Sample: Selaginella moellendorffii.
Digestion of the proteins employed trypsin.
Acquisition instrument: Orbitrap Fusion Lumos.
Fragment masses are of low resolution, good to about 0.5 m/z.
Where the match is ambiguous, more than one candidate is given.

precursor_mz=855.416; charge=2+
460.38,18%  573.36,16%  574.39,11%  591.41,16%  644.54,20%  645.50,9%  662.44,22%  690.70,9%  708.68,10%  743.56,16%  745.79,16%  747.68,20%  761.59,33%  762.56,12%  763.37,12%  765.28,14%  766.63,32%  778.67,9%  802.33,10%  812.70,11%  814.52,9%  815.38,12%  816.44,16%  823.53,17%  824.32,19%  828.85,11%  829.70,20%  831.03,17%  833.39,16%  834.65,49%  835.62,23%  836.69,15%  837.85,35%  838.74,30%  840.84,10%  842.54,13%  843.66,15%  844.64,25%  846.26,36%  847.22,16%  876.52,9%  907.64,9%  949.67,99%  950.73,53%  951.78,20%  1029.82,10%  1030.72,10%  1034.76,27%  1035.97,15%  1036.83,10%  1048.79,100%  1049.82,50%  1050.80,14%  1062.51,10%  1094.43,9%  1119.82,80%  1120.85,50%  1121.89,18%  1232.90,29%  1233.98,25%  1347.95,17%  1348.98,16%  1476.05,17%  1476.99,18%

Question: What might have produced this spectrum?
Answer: SM[+15.9949]GADLAVDSGTESLLK, probability 99%

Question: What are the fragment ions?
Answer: {"460.38": "b5-H2O", "573.36": "b6-H2O", "591.41": "b6", "644.54": "b7-H2O", "645.50": "b7-H2O+i", "662.44": "b7", "690.70": "y6", "743.56": "b8-H2O", "747.68": "y7", "761.59": "b8", "762.56": "b8+i", "834.65": "y8", "835.62": "y8+i", "846.26": "parent-H2O(2+)", "876.52": "b9", "949.67": "y9", "950.73": "y9+i", "1048.79": "y10", "1049.82": "y10+i", "1119.82": "y11", "1120.85": "y11+i", "1232.90": "y12", "1233.98": "y12+i", "1347.95": "y13", "1348.98": "y13+i", "1476.05": "y15", "1476.99": "y15+i"}

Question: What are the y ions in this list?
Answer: y6, y7, y8, y9, y10, y11, y12, y13 and y15.

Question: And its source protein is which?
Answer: Enoyl reductase (ER) domain-containing protein (SELMODRAFT_153092, D8S6G9), residues 191 to 207.